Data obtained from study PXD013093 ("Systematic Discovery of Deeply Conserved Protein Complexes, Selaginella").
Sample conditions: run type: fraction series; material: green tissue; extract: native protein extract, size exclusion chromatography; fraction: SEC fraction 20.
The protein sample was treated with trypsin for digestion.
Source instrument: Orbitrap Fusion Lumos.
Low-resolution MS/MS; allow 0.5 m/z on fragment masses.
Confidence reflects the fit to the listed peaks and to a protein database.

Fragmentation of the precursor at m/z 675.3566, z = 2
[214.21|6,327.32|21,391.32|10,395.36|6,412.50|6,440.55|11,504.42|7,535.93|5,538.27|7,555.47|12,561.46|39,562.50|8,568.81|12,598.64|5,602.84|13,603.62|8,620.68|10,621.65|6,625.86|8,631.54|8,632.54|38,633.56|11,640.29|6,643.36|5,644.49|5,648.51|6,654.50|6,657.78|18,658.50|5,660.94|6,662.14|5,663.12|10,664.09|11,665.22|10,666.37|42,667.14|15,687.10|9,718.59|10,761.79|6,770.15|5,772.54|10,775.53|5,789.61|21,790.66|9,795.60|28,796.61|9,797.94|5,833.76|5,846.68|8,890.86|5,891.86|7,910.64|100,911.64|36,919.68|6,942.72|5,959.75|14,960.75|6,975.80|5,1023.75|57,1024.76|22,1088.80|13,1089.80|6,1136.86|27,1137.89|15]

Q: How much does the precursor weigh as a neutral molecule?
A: 1348.699 Da, found by subtracting 1.00728 from the m/z and multiplying the difference by 2.

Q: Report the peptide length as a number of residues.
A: Length: 12 residues.

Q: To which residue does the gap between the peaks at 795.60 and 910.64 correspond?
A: The spacing of 115.04 matches aspartate (D), whose residue mass is 115.03.

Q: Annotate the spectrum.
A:
391.32 y3
504.42 y4
561.46 y5
632.54 y6
795.60 y7
910.64 y8
1023.75 y9
1136.86 y10
214.21 b2
327.32 b3
440.55 b4
555.47 b5
718.59 b6
789.61 b7
846.68 b8
959.75 b9
1088.80 b10
772.54 b7-NH3
942.72 b9-NH3
412.50 a4
666.37 prec-H2O++
562.50 y5 iso1
633.56 y6 iso1
790.66 b7 iso1
796.61 y7 iso1
911.64 y8 iso1
960.75 b9 iso1
1024.76 y9 iso1
1089.80 b10 iso1
1137.89 y10 iso1

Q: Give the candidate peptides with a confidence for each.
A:
1. VNLIDYAGLESR [almost certain, 99%]

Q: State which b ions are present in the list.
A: b2, b3, b4, b5, b6, b7, b8, b9 and b10.